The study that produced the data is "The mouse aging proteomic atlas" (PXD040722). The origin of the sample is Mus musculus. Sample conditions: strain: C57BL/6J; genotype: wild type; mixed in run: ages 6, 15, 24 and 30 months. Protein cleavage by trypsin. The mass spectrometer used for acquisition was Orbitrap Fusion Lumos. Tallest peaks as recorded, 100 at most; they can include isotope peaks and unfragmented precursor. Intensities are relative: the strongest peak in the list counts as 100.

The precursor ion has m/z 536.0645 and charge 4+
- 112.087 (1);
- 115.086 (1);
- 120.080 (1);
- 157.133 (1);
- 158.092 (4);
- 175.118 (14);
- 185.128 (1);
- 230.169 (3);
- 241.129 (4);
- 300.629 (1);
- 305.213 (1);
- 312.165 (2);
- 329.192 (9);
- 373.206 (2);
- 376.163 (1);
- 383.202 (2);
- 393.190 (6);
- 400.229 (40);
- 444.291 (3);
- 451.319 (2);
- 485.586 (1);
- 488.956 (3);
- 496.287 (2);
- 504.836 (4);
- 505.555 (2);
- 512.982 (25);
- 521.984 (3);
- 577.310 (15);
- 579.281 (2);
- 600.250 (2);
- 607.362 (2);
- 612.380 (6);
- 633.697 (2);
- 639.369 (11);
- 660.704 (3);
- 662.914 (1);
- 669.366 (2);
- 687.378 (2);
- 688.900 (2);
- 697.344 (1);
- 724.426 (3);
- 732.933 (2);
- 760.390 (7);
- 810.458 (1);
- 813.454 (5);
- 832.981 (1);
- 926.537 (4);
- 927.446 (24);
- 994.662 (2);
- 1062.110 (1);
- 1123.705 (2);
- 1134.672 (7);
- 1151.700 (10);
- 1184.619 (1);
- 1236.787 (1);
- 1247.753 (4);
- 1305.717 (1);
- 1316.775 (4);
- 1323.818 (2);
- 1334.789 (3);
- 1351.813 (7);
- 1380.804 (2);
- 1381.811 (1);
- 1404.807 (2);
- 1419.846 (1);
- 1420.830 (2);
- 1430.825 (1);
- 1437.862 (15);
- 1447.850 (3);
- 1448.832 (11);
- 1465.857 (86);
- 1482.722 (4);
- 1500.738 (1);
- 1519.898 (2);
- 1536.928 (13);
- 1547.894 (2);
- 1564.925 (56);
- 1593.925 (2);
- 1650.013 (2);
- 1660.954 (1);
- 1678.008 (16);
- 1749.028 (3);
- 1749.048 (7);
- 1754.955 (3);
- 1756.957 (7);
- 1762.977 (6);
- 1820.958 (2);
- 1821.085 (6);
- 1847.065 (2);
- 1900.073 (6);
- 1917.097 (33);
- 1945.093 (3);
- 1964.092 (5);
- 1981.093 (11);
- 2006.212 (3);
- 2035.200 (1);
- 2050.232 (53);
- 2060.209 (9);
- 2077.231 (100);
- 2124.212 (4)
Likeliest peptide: [TMTpro]-K[TMTpro]REELSNVLAAM[Oxidation]R
Est. probability: 99%
Next best: n/a
PTMs: a TMTpro tag on the N-terminus, a TMTpro tag on K1 and oxidation on M12 | Molecular formula: C79[13C]14H163N23[15N]4O27S | Intensity explained: 46% | Backbone bonds with an ion: 8 of 12 | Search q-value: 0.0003 | From protein: Large ribosomal subunit protein eL36 (Rpl36, P47964) | Taxon: Mus musculus | Precursor neutral mass: 2140.229 Da | Order not shown by the fragments: K1-E4, L5-S6
Identified fragments: 112.087 is immonium R-NH3, 158.092 is y1-NH3, 175.118 is y1, 305.213 is intact tag, 329.192 is y3-CH4SO, 376.163 is y3-NH3, 393.190 is y3, 400.229 is y4-CH4SO, 577.310 is y5, 607.362 is b11+++, 612.380 is y6-CH4SO, 724.426 is b7-H2O++, 813.454 is y8-CH4SO, 926.537 is y9-CH4SO, 994.662 is a3, 1123.705 is a4, 1134.672 is b4-NH3, 1151.700 is b4, 1184.619 is y11-CH4SO, 1247.753 is b5-NH3, 1323.818 is a6, 1334.789 is b6-NH3, 1351.813 is b6, 1437.862 is a7, 1447.850 is b7-H2O, 1448.832 is b7-NH3, 1465.857 is b7, 1536.928 is a8, 1547.894 is b8-NH3, 1564.925 is b8, 1650.013 is a9, 1678.008 is b9, 1749.048 is b10